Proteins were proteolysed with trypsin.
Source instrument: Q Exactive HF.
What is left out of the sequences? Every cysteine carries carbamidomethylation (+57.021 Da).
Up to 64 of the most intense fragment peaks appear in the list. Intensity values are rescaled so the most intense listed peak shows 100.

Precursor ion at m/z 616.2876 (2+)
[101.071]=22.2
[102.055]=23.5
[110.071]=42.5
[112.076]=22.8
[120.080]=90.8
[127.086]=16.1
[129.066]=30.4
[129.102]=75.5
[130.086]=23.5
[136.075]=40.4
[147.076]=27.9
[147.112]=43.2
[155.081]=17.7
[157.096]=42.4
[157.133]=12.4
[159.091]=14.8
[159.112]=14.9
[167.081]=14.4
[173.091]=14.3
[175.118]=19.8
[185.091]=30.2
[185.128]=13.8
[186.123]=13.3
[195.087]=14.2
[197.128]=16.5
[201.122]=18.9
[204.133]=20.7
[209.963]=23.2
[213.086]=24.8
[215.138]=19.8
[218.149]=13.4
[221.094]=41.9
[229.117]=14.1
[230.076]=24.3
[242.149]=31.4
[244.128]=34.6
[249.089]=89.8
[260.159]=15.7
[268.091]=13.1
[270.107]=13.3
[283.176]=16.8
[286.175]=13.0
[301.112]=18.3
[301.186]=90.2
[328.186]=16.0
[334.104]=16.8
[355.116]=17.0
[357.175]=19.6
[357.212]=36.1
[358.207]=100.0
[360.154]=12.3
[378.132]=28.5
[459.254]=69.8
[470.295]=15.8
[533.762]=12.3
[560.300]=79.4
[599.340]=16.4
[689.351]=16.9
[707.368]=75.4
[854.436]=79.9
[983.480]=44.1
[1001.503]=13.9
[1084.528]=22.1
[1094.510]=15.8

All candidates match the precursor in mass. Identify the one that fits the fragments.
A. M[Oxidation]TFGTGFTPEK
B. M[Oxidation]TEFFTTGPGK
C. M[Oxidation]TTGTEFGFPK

Best fit: B
Counting the matched b and y ions gives 4 for A, 12 for B and 4 for C.

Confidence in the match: firm, 99%
Fragment annotation:
102.055	imm(E)
120.080	imm(F)
127.086	int GP-CO
129.102	y1-H2O
130.086	y1-NH3
147.112	y1
155.081	int GP
185.091	b2-CH4SO
186.123	y2-H2O
204.133	y2
221.094	a2
249.089	b2
283.176	y3-H2O
301.186	y3
357.175	int TTGP
358.207	y4
378.132	b3
459.254	y5
533.762	y10-H2O++
560.300	y6
707.368	y7
854.436	y8
983.480	y9
1084.528	y10